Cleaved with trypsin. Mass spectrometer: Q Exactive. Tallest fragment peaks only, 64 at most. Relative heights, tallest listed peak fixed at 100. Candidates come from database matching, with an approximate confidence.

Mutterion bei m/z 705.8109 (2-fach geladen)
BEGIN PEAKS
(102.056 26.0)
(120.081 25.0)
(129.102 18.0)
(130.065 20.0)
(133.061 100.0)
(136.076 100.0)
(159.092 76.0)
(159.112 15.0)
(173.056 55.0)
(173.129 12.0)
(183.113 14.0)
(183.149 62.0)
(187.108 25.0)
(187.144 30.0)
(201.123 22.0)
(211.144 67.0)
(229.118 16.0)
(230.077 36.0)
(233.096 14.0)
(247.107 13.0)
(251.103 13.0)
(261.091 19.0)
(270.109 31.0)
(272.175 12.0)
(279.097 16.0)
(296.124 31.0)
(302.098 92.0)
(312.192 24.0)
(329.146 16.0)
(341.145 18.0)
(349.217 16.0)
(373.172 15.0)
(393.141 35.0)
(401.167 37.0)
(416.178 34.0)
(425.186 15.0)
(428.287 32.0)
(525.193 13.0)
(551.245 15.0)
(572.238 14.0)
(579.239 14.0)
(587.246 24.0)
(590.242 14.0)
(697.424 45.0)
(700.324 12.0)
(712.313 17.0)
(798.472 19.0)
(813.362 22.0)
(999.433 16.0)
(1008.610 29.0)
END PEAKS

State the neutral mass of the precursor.
The neutral mass is 1409.607 Da, from (m/z − 1.00728) × 2.

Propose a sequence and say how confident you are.
GDEVWLSVNDYN (0.99)

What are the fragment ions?
133.061: y1 +N, 296.124: y2 +Y, 525.193: y4 +ND, 173.056: b2 +GD, 302.098: b3 +E, 401.167: b4 +V, 587.246: b5 +W, 700.324: b6 +L, 279.097: y2-NH3, 393.141: y3-H2O, 373.172: a4, 159.112: int(SV-CO), 173.129: int(LS-CO), 183.113: int(LS-H2O), 187.108: int(SV), 201.123: int(LS), 229.118: int(EV), 230.077: int(ND), 329.146: int(VND), 416.178: int(SVND), 102.056: imm(E), 136.076: imm(Y), 159.092: imm(W)

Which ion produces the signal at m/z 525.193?
m/z 525.193 corresponds to y4, i.e. the last 4 residues (NDYN), charge 1+.